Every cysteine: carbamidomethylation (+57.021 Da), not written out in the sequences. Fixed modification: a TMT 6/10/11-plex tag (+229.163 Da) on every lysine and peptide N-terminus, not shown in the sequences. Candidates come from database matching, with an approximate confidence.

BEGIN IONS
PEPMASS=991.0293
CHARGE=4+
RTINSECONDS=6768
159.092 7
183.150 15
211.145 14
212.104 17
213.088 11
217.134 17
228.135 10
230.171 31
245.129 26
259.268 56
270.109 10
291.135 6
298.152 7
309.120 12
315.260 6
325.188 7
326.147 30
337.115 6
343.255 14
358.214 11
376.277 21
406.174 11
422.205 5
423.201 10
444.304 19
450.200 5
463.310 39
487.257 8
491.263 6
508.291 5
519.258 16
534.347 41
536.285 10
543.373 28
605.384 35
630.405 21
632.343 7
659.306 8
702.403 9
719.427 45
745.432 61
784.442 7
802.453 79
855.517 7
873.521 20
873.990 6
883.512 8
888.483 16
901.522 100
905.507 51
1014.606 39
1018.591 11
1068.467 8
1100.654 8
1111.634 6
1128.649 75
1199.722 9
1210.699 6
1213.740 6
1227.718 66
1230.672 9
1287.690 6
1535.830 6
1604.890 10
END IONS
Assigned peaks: 376.277 = y1 +K; 463.310 = y2 +S; 534.347 = y3 +A; 605.384 = y4 +A; 719.427 = y5 +N; 905.507 = y6 +W; 1018.591 = y7 +I; 1230.672 = y9 +PD; 1287.690 = y10 +G; 343.255 = b1 +I; 444.304 = b2 +T; 543.373 = b3 +V; 630.405 = b4 +S; 784.442 = b6 +N[-17.0265]G; 883.512 = b7 +V; 702.403 = y5-17; 888.483 = y6-17; 315.260 = a1; 855.517 = a7; 270.109 = int. GPD; 325.188 = int. NPI; 326.147 = int. PNN; 358.214 = int. IPF; 423.201 = int. PNNP; 487.257 = int. PFIE; 536.285 = int. PNNPI; 659.306 = int. PFIEGD; 159.092 = immonium W; 230.171 = whole tag
Peptide: ITVSN[-17.0265]GVLNVPNNPIIPFIEGDGTGPDIWNAASK - very low, 35%; none of these - medium, 65%
Observed mass: 3960.088 Da

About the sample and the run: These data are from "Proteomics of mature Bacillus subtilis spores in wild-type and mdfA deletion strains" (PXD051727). Organism(s): Bacillus subtilis PY79. Experimental condition: strain: PY79; material: mature spores; extract: high pH reversed-phase peptide fraction; fraction: 6. The peptides result from digestion with trypsin. Spectra from Orbitrap Fusion.